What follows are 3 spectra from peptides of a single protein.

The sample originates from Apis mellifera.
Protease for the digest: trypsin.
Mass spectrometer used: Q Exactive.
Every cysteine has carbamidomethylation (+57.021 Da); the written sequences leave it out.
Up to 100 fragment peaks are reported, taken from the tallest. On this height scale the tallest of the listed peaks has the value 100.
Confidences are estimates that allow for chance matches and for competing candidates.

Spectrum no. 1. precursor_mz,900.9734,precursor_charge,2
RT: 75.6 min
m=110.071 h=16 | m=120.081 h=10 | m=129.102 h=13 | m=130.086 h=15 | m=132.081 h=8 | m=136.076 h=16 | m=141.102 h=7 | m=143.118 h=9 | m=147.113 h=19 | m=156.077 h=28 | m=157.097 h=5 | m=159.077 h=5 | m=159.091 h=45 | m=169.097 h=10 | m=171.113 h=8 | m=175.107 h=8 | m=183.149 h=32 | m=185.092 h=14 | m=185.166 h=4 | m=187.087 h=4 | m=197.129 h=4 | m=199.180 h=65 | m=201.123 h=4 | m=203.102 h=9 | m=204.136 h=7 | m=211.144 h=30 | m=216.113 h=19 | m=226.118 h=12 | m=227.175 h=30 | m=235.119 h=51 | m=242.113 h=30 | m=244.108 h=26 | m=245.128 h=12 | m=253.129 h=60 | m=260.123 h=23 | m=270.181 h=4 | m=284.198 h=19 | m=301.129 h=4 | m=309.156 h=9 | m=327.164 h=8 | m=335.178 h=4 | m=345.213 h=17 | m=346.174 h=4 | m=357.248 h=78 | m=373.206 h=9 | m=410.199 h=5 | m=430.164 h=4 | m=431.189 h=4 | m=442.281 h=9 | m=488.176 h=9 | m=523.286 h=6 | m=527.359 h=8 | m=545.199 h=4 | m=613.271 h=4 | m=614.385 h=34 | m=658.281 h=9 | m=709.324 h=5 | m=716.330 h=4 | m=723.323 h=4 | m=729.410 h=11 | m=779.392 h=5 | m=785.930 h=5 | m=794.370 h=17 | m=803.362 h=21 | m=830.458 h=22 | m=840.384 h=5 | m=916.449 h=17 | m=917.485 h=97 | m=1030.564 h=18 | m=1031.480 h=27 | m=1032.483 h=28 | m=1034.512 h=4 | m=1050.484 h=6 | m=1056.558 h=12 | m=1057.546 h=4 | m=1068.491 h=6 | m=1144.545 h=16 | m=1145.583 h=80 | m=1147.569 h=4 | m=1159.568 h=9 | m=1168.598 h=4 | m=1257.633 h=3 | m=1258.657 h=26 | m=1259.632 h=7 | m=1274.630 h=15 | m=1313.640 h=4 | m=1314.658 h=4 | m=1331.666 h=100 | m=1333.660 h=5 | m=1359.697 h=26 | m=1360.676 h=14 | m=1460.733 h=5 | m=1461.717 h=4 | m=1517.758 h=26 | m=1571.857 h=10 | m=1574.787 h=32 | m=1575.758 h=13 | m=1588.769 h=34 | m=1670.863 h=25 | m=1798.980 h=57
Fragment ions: 129.102 -> y1-H2O, 130.086 -> y1-NH3, 143.118 -> int IG-CO, 147.113 -> y1, 159.091 -> imm(W), 171.113 -> int IG, 183.149 -> int LP-CO, 199.180 -> a2, 201.123 -> int IS, 211.144 -> int LP, 216.113 -> int GW-CO, 227.175 -> b2, 244.108 -> int GW, 284.198 -> b3, 301.129 -> int GWG, 357.248 -> y3, 488.176 -> int WGED, 527.359 -> y5, 614.385 -> y6, 729.410 -> y7, 830.458 -> y8, 917.485 -> y9, 1030.564 -> y10, 1145.583 -> y11, 1257.633 -> y12-NH3, 1274.630 -> y12, 1313.640 -> y13-H2O, 1314.658 -> y13-NH3, 1331.666 -> y13, 1517.758 -> y14, 1574.787 -> y15
Peptide matches: {"IIGWGEDISTDSGLPIK": "99%"}

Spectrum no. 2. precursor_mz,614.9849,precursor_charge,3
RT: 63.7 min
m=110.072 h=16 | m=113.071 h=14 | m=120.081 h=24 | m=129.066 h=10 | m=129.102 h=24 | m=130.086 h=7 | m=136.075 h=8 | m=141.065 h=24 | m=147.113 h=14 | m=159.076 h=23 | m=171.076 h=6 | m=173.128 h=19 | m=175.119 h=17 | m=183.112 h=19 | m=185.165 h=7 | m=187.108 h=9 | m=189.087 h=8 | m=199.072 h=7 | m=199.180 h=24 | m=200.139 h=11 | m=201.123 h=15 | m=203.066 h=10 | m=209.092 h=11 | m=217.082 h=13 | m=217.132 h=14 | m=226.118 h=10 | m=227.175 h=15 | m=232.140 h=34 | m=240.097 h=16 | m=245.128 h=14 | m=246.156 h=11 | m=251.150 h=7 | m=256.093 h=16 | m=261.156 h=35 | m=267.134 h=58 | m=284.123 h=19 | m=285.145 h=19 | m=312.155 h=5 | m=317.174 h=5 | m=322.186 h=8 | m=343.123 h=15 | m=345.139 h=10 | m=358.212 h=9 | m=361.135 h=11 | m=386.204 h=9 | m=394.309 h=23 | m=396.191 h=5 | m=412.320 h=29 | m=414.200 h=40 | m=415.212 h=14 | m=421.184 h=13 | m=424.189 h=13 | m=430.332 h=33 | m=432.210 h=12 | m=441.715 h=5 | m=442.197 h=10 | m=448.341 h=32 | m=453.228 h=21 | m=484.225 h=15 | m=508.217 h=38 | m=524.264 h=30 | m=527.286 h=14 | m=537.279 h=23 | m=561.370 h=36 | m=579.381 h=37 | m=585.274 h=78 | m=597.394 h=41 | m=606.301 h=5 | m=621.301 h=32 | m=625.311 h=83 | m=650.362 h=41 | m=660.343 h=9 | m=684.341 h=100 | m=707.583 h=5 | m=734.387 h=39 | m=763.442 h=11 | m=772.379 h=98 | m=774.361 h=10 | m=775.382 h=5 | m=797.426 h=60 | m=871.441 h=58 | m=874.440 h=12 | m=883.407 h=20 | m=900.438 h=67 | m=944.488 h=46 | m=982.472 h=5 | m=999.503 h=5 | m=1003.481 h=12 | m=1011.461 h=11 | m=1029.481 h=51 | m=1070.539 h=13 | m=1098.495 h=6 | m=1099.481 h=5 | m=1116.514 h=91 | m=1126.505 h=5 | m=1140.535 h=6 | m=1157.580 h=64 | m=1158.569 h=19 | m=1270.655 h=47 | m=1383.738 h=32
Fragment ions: 110.072 -> imm(H), 129.102 -> y1-H2O, 130.086 -> y1-NH3, 141.065 -> b2-H2O, 147.113 -> y1, 159.076 -> b2, 256.093 -> b3-H2O, 261.156 -> y2, 343.123 -> b4-H2O, 361.135 -> b4, 421.184 -> y3, 442.197 -> b5-H2O, 508.217 -> y4, 621.301 -> y5, 734.387 -> y6, 871.441 -> y7, 982.472 -> y8-NH3, 999.503 -> y8, 1070.539 -> y9, 1140.535 -> y10-NH3, 1157.580 -> y10, 1270.655 -> y11, 1383.738 -> y12
Peptide matches: {"GTDSVLLSAQHLLSCNK": "99%"}

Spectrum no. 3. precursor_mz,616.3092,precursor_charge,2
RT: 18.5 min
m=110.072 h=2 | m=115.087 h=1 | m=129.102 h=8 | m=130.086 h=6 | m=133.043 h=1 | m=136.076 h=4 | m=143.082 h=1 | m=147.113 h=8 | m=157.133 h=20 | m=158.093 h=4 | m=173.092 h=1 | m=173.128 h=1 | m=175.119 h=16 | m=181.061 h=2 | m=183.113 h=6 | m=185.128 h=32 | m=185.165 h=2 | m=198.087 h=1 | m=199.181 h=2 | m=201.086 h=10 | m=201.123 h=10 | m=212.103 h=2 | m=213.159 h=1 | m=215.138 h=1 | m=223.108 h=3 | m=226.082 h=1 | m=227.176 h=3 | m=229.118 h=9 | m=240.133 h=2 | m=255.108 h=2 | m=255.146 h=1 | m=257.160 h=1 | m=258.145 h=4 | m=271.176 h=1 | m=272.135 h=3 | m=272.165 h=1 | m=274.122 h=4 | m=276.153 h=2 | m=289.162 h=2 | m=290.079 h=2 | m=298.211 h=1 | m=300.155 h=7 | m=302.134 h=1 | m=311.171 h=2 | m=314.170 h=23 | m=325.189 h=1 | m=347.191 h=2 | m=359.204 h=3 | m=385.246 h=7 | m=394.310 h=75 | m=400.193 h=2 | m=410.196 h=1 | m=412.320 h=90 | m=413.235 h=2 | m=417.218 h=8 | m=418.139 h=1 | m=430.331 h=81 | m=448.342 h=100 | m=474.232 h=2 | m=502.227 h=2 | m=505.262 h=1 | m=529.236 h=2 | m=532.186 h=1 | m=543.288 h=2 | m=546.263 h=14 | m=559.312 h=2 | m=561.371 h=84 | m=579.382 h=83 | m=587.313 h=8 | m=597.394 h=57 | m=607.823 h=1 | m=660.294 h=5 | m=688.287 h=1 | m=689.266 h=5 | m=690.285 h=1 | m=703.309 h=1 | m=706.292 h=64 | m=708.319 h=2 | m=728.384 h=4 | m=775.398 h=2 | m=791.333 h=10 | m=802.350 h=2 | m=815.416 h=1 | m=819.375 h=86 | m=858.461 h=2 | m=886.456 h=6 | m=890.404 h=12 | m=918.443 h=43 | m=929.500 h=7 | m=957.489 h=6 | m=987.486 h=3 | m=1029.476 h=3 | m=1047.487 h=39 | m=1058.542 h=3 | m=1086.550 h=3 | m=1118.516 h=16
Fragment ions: 133.043 -> imm(C(cam)), 157.133 -> a2, 158.093 -> y1-NH3, 175.119 -> y1, 185.128 -> b2, 272.135 -> y2-NH3, 289.162 -> y2, 300.155 -> int AEV, 314.170 -> b3, 385.246 -> a4, 400.193 -> y3-NH3, 410.196 -> y6 2+, 413.235 -> b4, 417.218 -> y3, 418.139 -> int CEQ, 529.236 -> y4-NH3, 546.263 -> y4, 688.287 -> y5-H2O, 689.266 -> y5-NH3, 706.292 -> y5, 802.350 -> y6-NH3, 819.375 -> y6, 918.443 -> y7, 1029.476 -> y8-H2O, 1047.487 -> y8, 1118.516 -> y9
Peptide matches: {"LAEVLCEQNR": "99%"}
Probable co-eluting peptide: DRETIISAAEK (2+, m/z 616.83): 147.113 -> y1, 276.153 -> y2, 347.191 -> y3, 502.227 -> b4, 505.262 -> y5, 886.456 -> b8

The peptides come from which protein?
Uncharacterized peptidase C1-like protein F26E4.3 isoform X1 (409789, A0A7M7IFF5).

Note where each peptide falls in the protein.
LAEVLCEQNR (142-151), GTDSVLLSAQHLLSCNK (260-276), IIGWGEDISTDSGLPIK (399-415).

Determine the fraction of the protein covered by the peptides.
They cover 44 of 457 residues (10%).